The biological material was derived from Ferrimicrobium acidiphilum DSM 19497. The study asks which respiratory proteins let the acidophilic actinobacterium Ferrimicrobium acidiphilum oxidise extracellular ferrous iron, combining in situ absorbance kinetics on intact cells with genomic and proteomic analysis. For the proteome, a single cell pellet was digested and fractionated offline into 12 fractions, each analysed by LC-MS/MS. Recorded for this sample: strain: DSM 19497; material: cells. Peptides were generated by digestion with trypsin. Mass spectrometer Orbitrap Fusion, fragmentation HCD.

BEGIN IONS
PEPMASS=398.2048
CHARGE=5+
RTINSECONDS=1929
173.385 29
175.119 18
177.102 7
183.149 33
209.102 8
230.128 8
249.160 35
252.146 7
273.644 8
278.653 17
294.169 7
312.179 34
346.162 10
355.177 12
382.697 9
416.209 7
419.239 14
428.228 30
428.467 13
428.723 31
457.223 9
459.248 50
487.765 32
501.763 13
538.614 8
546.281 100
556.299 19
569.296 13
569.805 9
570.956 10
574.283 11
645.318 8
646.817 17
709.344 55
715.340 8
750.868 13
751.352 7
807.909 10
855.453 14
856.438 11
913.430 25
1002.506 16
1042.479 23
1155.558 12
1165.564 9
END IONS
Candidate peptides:
* IYPIAHHLEGFYSFHR	99%
Modified residues: none
Monoisotopic mass: 1985.9901 Da
Precursor mass error: -1.2 ppm
Intensity explained: 60%
Backbone bonds with an ion: 13 of 15
Source protein: Small ribosomal subunit protein bS6 (rpsF, A0A0D8FV68)
Protein positions: 59-74
Protein's organism: Ferrimicrobium acidiphilum
Specificity: one end was not made by the enzyme
Order not fixed by the main ion series: I1-Y2, G10-F11
What each peak is:
546.281,y4
709.344,y5
459.248,y3
249.160,a2
312.179,y2
913.430,y7
1042.479,y8
556.299,int(PIAHH)
175.119,y1
646.817,y10 2+
419.239,int(PIAH)
750.868,y12 2+
1155.558,y9
355.177,y5 2+
570.956,y14 3+
346.162,int(AHH)
457.223,y7 2+
273.644,y4 2+
715.340,y11 2+
538.614,y13 3+
230.128,y3 2+
209.102,int(AH)
294.169,y2-H2O